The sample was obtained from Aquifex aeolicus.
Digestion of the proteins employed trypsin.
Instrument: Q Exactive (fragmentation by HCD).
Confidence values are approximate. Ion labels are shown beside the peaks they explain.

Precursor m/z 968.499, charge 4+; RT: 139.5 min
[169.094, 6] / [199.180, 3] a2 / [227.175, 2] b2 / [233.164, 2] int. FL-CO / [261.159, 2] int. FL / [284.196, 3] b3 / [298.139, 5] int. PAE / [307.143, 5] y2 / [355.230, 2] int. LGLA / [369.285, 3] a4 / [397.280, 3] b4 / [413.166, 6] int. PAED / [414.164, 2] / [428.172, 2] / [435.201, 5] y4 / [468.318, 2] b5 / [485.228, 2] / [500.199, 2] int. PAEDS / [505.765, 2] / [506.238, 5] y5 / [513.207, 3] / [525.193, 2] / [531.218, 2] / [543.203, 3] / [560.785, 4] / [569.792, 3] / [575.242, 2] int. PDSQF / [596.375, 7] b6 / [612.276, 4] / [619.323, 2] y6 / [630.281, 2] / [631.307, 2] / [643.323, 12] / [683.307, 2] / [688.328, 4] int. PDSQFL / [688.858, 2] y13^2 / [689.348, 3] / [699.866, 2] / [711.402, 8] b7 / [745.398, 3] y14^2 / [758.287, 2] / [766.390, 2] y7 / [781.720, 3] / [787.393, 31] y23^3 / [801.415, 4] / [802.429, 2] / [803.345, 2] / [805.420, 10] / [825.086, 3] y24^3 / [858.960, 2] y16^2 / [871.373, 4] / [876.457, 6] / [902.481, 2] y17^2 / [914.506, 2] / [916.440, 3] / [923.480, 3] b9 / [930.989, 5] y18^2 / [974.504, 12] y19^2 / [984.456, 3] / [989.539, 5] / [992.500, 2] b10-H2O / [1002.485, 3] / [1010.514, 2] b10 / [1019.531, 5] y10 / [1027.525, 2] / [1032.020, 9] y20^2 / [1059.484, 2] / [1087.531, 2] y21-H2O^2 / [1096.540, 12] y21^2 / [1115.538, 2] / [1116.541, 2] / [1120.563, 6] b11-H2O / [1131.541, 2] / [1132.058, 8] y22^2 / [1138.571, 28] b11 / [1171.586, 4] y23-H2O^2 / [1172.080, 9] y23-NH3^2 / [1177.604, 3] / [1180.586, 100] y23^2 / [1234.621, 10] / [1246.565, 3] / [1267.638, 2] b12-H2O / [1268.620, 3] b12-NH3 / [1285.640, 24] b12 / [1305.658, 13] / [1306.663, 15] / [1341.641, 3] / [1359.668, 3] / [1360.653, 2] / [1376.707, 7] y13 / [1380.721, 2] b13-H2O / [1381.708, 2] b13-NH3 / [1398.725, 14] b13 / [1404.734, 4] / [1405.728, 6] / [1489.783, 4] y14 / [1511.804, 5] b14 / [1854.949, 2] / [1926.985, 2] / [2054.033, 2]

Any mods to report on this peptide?
Affirmative: carbamidomethylation on C36.

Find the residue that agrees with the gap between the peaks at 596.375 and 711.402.
A difference of 115.027 is observed; it matches aspartate (D), residue mass 115.027.

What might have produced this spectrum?
ILGLAQDPDSQFLIPAEDSGSNIISNRPGVFIAGAC[Carbamidomethyl]K (prob. 0.99)